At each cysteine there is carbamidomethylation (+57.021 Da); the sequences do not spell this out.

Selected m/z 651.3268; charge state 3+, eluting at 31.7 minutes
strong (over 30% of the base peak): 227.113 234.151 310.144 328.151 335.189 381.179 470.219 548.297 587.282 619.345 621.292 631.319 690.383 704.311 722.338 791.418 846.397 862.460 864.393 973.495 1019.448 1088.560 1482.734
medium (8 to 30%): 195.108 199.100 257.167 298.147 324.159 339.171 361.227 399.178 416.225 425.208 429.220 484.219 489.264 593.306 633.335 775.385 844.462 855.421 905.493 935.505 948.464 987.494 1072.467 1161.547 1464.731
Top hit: AAPTEPPEAPEATAAGGVTSK (prob. 90%)
Modifications: none
Theoretical neutral mass: 1950.9535 Da
Backbone bonds with an ion: 8 of 20
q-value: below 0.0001
Interpreted peaks: {"PTE internal": 328.15, "y3": 335.19, "b5": 470.22, "y6": 548.30, "y7": 619.35, "y8": 690.38, "y9": 791.42, "y10-18": 844.46, "b9-18": 846.40, "y10": 862.46, "b9": 864.39, "y11-18": 973.50, "b11-18": 1072.47, "y12": 1088.56, "b12": 1161.55, "y16-18": 1464.73, "y16": 1482.73}

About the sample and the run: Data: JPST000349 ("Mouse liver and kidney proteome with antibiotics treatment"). Sample: Mus musculus. Recorded for this sample: material: liver. The digest was prepared with trypsin. Analysis was carried out on TripleTOF 5600.